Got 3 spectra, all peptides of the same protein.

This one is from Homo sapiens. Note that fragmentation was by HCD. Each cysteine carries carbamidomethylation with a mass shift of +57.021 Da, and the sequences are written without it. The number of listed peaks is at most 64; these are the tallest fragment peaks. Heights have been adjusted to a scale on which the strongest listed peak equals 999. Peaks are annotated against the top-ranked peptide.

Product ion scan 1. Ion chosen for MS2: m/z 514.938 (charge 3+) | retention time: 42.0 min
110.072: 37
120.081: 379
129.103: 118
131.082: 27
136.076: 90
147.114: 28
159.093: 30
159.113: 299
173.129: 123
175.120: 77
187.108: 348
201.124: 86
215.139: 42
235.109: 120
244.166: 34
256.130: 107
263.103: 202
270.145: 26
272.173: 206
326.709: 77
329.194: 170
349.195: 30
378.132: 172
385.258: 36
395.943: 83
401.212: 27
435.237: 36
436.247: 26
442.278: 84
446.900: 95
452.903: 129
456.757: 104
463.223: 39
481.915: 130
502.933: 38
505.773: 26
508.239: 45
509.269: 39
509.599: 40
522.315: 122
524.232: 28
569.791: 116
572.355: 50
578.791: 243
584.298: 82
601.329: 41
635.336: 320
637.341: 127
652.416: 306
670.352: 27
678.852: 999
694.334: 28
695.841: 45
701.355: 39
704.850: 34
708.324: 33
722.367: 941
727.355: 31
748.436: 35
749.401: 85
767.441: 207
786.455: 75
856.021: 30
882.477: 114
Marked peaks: y1 = 175.120, y2 = 272.173, y3 = 385.258, y4 = 522.315, y5 = 637.341, y7^2 = 456.757, y9^2 = 578.791, y10^2 = 635.336, y11^2 = 678.852, y11^3 = 452.903, y12^2 = 722.367, y12^3 = 481.915, b2 = 187.108, y9-H2O^2 = 569.791, b3-H2O = 256.130, a2 = 159.113, SI-CO internal = 173.129, SI internal = 201.124, DF-CO internal = 235.109, DF internal = 263.103, imm H = 110.072, imm F = 120.081
Proposed sequence: VSSIEDFKDHIPR (99%)

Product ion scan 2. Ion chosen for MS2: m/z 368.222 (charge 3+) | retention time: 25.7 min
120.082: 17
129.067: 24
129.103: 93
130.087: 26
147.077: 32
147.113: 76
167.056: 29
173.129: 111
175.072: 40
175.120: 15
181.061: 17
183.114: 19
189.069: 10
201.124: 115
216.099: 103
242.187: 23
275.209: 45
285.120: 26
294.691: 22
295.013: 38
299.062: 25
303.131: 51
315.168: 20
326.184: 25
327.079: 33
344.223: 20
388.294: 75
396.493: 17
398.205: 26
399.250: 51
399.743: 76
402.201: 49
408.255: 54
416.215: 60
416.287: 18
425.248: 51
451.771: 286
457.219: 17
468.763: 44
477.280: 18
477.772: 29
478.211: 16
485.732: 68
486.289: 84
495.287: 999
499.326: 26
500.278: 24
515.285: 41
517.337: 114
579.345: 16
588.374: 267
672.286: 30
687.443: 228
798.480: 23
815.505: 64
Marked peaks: y1 = 147.113, y2 = 275.209, y3 = 388.294, y4 = 517.337, y5 = 588.374, y5^2 = 294.691, y6 = 687.443, y6^2 = 344.223, y7 = 815.505, y7^2 = 408.255, y8^2 = 451.771, y9^2 = 495.287, b2 = 201.124, b4 = 416.215, b5 = 515.285, y1-H2O = 129.103, y1-NH3 = 130.087, y4-H2O = 499.326, y7-NH3 = 798.480, y7-H2O^2 = 399.250, y7-NH3^2 = 399.743, b2-H2O = 183.114, b4-H2O = 398.205, a2 = 173.129, SS-CO internal = 147.077, SS internal = 175.072, SQ internal = 216.099, LK internal = 242.187, SSQ-H2O internal = 285.120, SSQ internal = 303.131, SQV internal = 315.168, SSQV internal = 402.201
Proposed sequence: ISSQVAELKK (99%)

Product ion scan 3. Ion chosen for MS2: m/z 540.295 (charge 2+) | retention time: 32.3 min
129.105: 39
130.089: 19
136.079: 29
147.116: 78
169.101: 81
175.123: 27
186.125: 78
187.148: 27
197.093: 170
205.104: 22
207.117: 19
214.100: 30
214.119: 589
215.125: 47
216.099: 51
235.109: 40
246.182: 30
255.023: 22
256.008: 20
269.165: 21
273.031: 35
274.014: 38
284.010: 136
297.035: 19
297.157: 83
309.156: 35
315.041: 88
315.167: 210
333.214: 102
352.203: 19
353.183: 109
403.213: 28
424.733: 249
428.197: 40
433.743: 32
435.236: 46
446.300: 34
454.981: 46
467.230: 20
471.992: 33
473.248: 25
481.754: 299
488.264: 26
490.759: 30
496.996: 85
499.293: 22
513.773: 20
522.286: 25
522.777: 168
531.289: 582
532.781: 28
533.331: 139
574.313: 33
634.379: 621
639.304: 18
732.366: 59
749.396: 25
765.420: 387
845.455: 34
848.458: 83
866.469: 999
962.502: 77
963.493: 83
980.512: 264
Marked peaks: y2 = 246.182, y3 = 333.214, y4 = 446.300, y5 = 533.331, y6 = 634.379, y7 = 765.420, y8 = 866.469, y8^2 = 433.743, y9 = 980.512, y9^2 = 490.759, b2 = 214.119, b3 = 315.167, y8-H2O = 848.458, y8-H2O^2 = 424.733, y9-H2O = 962.502, y9-NH3 = 963.493, y9-H2O^2 = 481.754, b2-NH3 = 197.093, b3-H2O = 297.157, b4-H2O = 428.197, a2 = 186.125, prec-H2O^2 = 531.289, NT internal = 216.099
Proposed sequence: VNTMTSLSVK (99%)

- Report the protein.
  Nck-associated protein 1 (NCKAP1, Q9Y2A7).

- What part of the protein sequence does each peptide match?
  VNTMTSLSVK (464-473), ISSQVAELKK (859-868), VSSIEDFKDHIPR (936-948).

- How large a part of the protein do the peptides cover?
  Sequence coverage: 33/1128 residues, 3%.